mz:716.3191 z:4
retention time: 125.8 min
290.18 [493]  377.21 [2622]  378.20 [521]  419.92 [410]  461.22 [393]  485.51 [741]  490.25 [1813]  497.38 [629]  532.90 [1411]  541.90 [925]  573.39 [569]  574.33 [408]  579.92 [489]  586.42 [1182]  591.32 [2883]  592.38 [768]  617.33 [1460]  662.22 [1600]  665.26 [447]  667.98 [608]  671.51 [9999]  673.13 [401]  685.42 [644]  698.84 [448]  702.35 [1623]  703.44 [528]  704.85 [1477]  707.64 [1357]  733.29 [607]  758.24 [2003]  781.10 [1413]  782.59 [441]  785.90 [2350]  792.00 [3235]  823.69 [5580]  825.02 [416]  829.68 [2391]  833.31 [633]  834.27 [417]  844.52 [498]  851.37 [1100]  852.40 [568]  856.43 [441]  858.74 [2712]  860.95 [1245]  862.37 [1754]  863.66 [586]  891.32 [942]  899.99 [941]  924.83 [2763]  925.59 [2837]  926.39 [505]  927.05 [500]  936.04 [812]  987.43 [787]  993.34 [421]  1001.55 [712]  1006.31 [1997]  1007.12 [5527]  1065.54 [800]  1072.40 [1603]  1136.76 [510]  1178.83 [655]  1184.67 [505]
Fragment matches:
y2+ +DR	290.18
y3+ +S	377.21
y4+ +I	490.25
y5+ +T	591.32
y7+ +ME	851.37
y14++	899.99
y17++ +EMA	1065.54
b4+	586.42
b5+ +F	733.29
b6+ +E	862.37
b8++ +MA	532.90
b12++	781.10
b13++ +C[+57.0215]	860.95
b14++ +Q	924.83
b15++ +Y	1006.31
b16++ +M	1072.40
y5-H2O+	573.39
y6-H2O+	702.35
y7-H2O+	833.31
b6-H2O+	844.52
y3+ iso1	378.20
y5+ iso1	592.38
y6-H2O+ iso1	703.44
y7-H2O+ iso1	834.27
y7+ iso1	852.40
First choice: [+229.1629]-IADGFEMAC[+57.0215]QHAC[+57.0215]QYMETISDR (99%)
Calculated mass: 2861.2444 Da
Error: +1.0 ppm
Share of listed intensity explained: 35%
Cleavages seen: 13 of 21
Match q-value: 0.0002
Source protein: T-complex protein 1 subunit epsilon (PAPYR_797, A0ABQ8UUH6)
Position in protein: 133-154
Organism: Paratrimastix pyriformis
Neutral mass: 2861.247 Da

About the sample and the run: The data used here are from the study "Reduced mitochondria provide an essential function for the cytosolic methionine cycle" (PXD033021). This one is from Paratrimastix pyriformis. Sample conditions: material: cells; tmt channels: differential centrifugation subcellular fractions (LOPIT). The protease used was trypsin. MS instrument: Orbitrap Fusion | fragmentation: CID. The fragment scans are low resolution (about ±0.5 m/z).